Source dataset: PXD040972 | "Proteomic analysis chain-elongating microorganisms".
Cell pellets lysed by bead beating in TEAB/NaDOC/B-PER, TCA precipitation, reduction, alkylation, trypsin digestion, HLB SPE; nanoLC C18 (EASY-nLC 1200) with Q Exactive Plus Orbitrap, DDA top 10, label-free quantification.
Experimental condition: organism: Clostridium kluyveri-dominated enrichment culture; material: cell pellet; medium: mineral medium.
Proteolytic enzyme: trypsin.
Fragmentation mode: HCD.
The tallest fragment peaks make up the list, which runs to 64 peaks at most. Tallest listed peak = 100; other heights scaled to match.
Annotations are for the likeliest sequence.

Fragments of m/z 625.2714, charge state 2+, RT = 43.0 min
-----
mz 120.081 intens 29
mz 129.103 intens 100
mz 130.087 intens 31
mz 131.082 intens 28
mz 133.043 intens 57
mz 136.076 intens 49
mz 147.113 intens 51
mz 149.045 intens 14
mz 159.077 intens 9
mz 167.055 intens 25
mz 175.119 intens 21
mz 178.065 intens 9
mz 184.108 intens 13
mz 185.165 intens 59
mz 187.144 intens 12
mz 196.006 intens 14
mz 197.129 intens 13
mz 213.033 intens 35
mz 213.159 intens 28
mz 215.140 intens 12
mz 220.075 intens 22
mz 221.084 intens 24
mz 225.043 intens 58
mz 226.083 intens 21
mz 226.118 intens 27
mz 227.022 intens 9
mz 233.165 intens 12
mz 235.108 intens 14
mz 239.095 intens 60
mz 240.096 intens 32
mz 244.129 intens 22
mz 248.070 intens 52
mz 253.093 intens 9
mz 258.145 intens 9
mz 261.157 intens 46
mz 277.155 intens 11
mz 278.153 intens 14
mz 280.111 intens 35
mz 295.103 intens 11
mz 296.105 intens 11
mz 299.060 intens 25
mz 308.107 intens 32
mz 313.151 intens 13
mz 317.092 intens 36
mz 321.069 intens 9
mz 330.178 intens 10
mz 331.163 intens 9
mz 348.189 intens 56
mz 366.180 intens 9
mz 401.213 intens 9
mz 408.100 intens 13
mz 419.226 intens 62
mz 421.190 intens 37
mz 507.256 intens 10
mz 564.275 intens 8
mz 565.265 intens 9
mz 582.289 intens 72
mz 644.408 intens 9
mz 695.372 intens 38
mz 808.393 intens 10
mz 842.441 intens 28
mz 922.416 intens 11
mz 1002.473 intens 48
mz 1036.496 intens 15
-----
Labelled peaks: y1 +K 147.113 | y2 +N 261.157 | y3 +S 348.189 | y4 +A 419.226 | y5 +Y 582.289 | y6 +L 695.372 | y7 +F 842.441 | y8 +C[Carbamidomethyl] 1002.473 | b2 +SC[Carbamidomethyl] 248.070 | b3 +C[Carbamidomethyl] 408.100 | y1-H2O 129.103 | y1-NH3 130.087 | y2-NH3 244.129 | y3-H2O 330.178 | y3-NH3 331.163 | y4-H2O 401.213 | y5-H2O 564.275 | y5-NH3 565.265 | a2 220.075 | C[Carbamidomethyl]FL internal 421.190 | F immonium 120.081 | C(cam) immonium 133.043 | Y immonium 136.076
Leading candidate: SC[Carbamidomethyl]C[Carbamidomethyl]FLYASNK
Certainty: 99%
Modifications: carbamidomethylation on C2 and carbamidomethylation on C3 | Molecular formula: C53H80N14O17S2 | Monoisotopic mass: 1248.5267 Da | Share of listed intensity explained: 51% | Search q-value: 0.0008